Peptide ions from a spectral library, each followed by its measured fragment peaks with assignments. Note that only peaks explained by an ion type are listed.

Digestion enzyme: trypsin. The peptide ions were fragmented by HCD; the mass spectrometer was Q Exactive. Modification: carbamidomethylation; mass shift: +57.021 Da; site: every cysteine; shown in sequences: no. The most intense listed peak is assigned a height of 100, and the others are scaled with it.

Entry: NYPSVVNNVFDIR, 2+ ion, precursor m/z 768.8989
[1259.675, 69] [y11] [1162.625, 22] [y10] [1075.590, 16] [y9] [976.521, 46] [y8] [877.453, 41] [y7]
[763.412, 11] [y6] [630.341, 85] [y11++] [550.302, 15] [y4] [403.232, 9] [y3] [383.230, 13] [int PSVV]
[375.165, 11] [b3] [288.203, 74] [y2] [284.161, 20] [int PSV] [278.114, 19] [b2] [266.150, 21] [int PSV-H2O]
[250.119, 100] [a2] [175.119, 40] [y1] [136.076, 39] [Y immonium] [120.081, 16] [F immonium]
Confidence: confident, 99%

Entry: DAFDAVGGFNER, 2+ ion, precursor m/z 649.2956
[964.447, 29] [y9] [849.421, 23] [y8] [778.384, 45] [y7] [679.316, 100] [y6] [622.294, 17] [y5]
[520.201, 17] [b5] [449.167, 15] [b4] [334.140, 20] [b3] [304.161, 7] [y2] [214.119, 7] [int VGG]
[187.071, 24] [b2] [175.119, 38] [y1] [159.077, 19] [a2] [120.081, 73] [F immonium] [102.055, 12] [E immonium]
Confidence: confident, 99%

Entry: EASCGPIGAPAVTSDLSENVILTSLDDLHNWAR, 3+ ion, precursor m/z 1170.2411
[1983.005, 7] [y17] [1766.918, 6] [y15] [1553.808, 22] [y13] [1531.292, 10] [y29++] [1503.282, 24] [y28++ isotope]
[1502.780, 11] [y28++] [1440.729, 34] [y12] [1397.711, 36] [y26++] [1369.197, 13] [y25++] [1333.682, 100] [y24++]
[1327.637, 27] [y11] [1325.170, 13] [y24-NH3++] [1324.679, 6] [y24-H2O++] [1226.594, 28] [y10] [1200.097, 13] [y21++]
[1149.572, 6] [y20++] [1139.558, 10] [y9] [1110.523, 7] [b12] [1026.473, 12] [y8] [911.448, 12] [y7]
[843.364, 29] [b9] [825.354, 17] [b9-H2O] [815.371, 5] [a9] [796.422, 13] [y6] [772.333, 8] [b8]
[754.315, 10] [b8-H2O] [715.308, 13] [b7] [697.295, 12] [b7-H2O] [687.310, 6] [a7] [683.339, 12] [y5]
[571.274, 7] [int PAVTSD] [546.279, 12] [y4] [505.171, 7] [b5] [487.161, 11] [b5-H2O] [432.236, 5] [y3]
[268.165, 6] [int GPI] [246.156, 5] [y2]
Confidence: confident, 99%

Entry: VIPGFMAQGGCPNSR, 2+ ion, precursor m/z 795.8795
[1378.598, 15] [y13] [1281.542, 4] [y12] [1224.524, 3] [y11] [1077.451, 9] [y10] [946.415, 17] [y9]
[875.378, 13] [y8] [858.347, 2] [y8-NH3] [747.320, 21] [y7] [746.343, 3] [y14++] [689.803, 100] [y13++]
[681.290, 6] [y13-NH3++] [680.798, 2] [y13-H2O++] [641.279, 1] [y12++] [633.281, 3] [y5] [632.285, 6] [int PGFMAQ]
[612.767, 1] [y11++] [504.227, 7] [int PGFMA] [473.247, 9] [y4] [433.190, 6] [int PGFM] [302.150, 13] [int PGF]
[262.150, 2] [y2] [213.160, 4] [b2] [185.165, 12] [a2] [175.119, 3] [y1] [155.082, 6] [int PG]
[133.043, 1] [C(cam) immonium] [120.081, 3] [F immonium]
Confidence: confident, 99%

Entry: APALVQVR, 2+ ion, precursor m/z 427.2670
[685.435, 54] [y6] [614.399, 39] [y5] [501.315, 33] [y4] [391.748, 84] [y7++] [282.182, 8] [int PAL]
[240.134, 28] [b3] [185.129, 8] [int AL] [175.119, 24] [y1] [169.097, 57] [b2] [157.134, 7] [int AL-CO]
[141.102, 56] [a2] [101.072, 7] [Q immonium] [86.097, 56] [L/I immonium] [84.045, 9] [Q-NH3 immonium] [72.082, 100] [V immonium]
[70.066, 82] [P immonium]
Confidence: confident, 98%